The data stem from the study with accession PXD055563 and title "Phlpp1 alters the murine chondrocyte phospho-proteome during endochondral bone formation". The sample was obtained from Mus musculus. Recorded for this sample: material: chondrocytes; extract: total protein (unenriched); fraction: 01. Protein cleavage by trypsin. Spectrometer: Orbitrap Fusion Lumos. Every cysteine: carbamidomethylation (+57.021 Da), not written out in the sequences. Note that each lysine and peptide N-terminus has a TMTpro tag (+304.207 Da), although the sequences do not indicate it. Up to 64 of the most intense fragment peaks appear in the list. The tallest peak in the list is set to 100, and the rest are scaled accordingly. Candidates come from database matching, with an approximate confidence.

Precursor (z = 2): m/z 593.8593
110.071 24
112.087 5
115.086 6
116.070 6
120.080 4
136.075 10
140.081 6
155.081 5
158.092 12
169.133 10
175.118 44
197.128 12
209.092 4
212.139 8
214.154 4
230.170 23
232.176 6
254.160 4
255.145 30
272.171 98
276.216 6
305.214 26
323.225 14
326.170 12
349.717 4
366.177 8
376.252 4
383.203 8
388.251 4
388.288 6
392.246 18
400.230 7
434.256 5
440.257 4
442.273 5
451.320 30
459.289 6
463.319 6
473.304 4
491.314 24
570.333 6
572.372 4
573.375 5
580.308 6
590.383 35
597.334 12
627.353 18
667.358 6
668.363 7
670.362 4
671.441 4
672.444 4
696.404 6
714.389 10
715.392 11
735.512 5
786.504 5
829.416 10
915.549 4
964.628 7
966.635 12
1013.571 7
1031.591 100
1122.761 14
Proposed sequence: SVVPVEPR
Posterior probability: 0.99
Not ruled out: none
Modified residues: only the fixed ones
Formula: C47[13C]7H92N12[15N]2O15
Monoisotopic mass: 1185.7042 Da
Precursor mass error: -0.1 ppm
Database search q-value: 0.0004
From protein: Zinc finger MYM-type protein 4 (Zmym4, A2A791)
Precursor neutral mass: 1185.704 Da
Order taken from the database: P4-V5
Fragment assignments: 272.171 [y2], 175.118 [y1], 590.383 [b3], 255.145 [y2-NH3], 305.214 [cleaved tag], 491.314 [b2], 392.246 [b1], 158.092 [y1-NH3], 326.170 [internal PVE], 597.334 [y5], 383.203 [y3-H2O], 696.404 [y6], 580.308 [y5-NH3], 463.319 [a2], 112.087 [immonium R-NH3], 786.504 [b5], 915.549 [b6], 473.304 [b2-H2O], 254.160 [y2-H2O], 572.372 [b3-H2O]